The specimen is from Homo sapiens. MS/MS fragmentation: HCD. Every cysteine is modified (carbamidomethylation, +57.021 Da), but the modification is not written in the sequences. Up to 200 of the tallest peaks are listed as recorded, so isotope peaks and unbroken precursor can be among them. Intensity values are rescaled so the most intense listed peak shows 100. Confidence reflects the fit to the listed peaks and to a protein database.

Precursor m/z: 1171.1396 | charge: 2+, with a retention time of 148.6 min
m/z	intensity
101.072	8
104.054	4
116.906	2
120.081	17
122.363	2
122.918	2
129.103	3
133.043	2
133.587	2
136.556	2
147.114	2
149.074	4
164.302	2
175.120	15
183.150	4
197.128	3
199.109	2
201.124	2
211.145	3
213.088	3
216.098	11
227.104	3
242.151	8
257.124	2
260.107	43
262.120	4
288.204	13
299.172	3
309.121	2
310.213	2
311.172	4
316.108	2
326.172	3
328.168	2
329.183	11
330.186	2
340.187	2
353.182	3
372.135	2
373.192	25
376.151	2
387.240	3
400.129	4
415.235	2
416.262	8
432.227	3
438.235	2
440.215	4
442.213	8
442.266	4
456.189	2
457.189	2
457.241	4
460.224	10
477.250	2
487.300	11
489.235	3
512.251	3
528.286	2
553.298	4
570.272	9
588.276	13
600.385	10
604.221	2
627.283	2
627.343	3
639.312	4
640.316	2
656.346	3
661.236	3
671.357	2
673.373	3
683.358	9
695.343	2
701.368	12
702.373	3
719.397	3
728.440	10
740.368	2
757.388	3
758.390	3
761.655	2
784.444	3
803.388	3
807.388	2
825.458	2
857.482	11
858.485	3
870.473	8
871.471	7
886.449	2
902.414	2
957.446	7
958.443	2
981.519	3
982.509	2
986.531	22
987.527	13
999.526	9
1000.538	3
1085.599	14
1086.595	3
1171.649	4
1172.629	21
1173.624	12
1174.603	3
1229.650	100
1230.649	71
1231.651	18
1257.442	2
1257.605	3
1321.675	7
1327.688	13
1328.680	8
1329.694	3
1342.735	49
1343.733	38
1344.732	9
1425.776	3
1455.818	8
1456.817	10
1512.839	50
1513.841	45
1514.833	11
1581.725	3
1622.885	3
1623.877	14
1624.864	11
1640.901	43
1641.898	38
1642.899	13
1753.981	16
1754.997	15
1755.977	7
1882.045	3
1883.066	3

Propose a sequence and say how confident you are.
MQLSQIQGLIGSVEEQLAQLR
Confidence: very high, 99%

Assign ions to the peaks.
101.07 [Q immonium], 104.05 [M immonium], 175.12 [y1], 201.12 [internal LS], 216.10 [internal SQ], 242.15 [internal QL], 260.11 [b2], 288.20 [y2], 299.17 [internal IQG], 311.17 [internal QLS-H2O], 329.18 [internal QLS], 330.19 [internal QLS iso1], 373.19 [b3], 416.26 [y3], 432.23 [a4], 442.21 [b4-H2O], 442.27 [internal LSQI], 457.24 [internal QLSQ], 460.22 [b4], 487.30 [y4], 570.27 [b5-H2O], 600.39 [y5], 673.37 [a6], 683.36 [b6-H2O], 701.37 [b6], 702.37 [b6 iso1], 728.44 [y6], 857.48 [y7], 858.49 [y7 iso1], 886.45 [b8], 981.52 [b9-H2O], 982.51 [b9-NH3], 986.53 [y8], 987.53 [y8 iso1], 999.53 [b9], 1000.54 [b9 iso1], 1085.60 [y9], 1086.60 [y9 iso1], 1229.65 [y11], 1230.65 [y11 iso1], 1231.65 [y11 iso2], 1342.74 [y12], 1343.73 [y12 iso1], 1344.73 [y12 iso2], 1455.82 [y13], 1456.82 [y13 iso1], 1512.84 [y14], 1513.84 [y14 iso1], 1514.83 [y14 iso2], 1622.89 [y15-H2O], 1623.88 [y15-NH3], 1640.90 [y15], 1641.90 [y15 iso1], 1642.90 [y15 iso2], 1753.98 [y16], 1755.00 [y16 iso1], 1882.05 [y17]

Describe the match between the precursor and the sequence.
The error is +7.5 ppm relative to the theoretical m/z of 1171.1308.